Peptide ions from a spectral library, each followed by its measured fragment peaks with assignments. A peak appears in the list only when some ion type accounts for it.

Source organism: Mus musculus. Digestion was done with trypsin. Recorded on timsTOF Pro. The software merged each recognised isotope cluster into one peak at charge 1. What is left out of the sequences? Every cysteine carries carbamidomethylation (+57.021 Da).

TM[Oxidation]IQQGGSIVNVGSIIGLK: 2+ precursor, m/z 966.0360
[249.091, 7%] (b_2)
[490.226, 6%] (b_4)
[618.292, 6%] (b_5)
[675.312, 8%] (b_6)
[687.432, 9%] (y_7)
[732.329, 6%] (b_7)
[841.997, 13%] (y_17^2+)
[900.554, 13%] (y_9)
[914.429, 9%] (b_9-H2O)
[957.015, 7%] (precursor-H2O^2+)
[957.538, 10%] (precursor-NH3^2+)
[999.615, 7%] (y_10)
[1112.708, 10%] (y_11)
[1313.776, 9%] (y_14)
[1569.888, 13%] (y_16)
[1931.062, 100%] (precursor)
Chance of being right: 99%